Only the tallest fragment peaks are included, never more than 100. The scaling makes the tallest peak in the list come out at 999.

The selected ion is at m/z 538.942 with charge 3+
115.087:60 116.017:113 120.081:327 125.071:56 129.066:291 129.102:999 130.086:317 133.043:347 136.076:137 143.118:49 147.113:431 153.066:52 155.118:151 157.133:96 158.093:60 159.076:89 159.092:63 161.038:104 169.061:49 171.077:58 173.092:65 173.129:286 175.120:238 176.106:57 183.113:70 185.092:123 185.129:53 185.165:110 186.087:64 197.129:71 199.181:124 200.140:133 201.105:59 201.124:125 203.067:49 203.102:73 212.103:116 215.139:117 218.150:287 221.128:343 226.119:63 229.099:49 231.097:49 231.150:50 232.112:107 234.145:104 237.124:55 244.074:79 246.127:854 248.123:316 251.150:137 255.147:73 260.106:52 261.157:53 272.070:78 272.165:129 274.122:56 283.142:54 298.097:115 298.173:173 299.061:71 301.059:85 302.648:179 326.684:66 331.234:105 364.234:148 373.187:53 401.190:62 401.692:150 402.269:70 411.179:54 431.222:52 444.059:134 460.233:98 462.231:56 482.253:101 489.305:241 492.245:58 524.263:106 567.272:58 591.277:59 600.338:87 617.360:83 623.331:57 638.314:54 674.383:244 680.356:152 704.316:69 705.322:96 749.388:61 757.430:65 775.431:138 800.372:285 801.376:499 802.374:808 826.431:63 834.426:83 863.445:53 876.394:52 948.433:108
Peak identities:
147.11 y1+
218.15 y2+
331.23 y3+
402.27 y4+
489.31 y5+
617.36 y6+
674.38 y7+
775.43 y8+
364.23 b3+
524.26 b4+
623.33 b5+
680.36 b6+
129.10 y1-H2O+
130.09 y1-NH3+
200.14 y2-H2O+
201.12 y2-NH3+
600.34 y6-NH3+
199.18 a2+
133.04 immonium C(cam)
Peptide matches:
- ILHC[+57.0215]VGC[+57.0215]TGQSALAK (confidence 0.99)
Modifications: carbamidomethylation on C4 and carbamidomethylation on C7 | Theoretical neutral mass: 1613.8018 Da | Matched intensity: 30% | Bonds covered: 12 of 14 | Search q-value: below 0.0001

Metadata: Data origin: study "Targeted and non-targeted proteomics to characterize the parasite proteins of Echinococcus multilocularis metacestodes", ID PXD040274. The sample was sourced from Echinococcus multilocularis. The proteins had been digested by trypsin. Note that fragmentation was by HCD.